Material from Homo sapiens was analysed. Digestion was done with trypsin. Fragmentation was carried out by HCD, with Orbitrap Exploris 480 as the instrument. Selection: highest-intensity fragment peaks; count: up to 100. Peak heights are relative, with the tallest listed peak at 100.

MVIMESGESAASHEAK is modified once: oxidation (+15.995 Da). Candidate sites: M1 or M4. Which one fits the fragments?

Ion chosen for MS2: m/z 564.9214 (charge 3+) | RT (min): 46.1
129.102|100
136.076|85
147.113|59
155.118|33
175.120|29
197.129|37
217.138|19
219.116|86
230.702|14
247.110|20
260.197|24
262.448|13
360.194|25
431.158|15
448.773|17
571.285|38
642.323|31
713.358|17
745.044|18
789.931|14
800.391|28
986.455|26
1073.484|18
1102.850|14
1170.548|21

Checked against b2 at 247.110 and b3 at 360.194: M1 fits, no fit for M4. So it is M1: M(ox)VIMESGESAASHEAK.

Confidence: firm, 99%
Fragment annotation:
mz,ion
129.10,y1-H2O
219.12,a2
147.11,y1
571.29,y5
642.32,y6
800.39,y8
986.46,y10
360.19,b3
247.11,b2
1073.48,y11
713.36,y7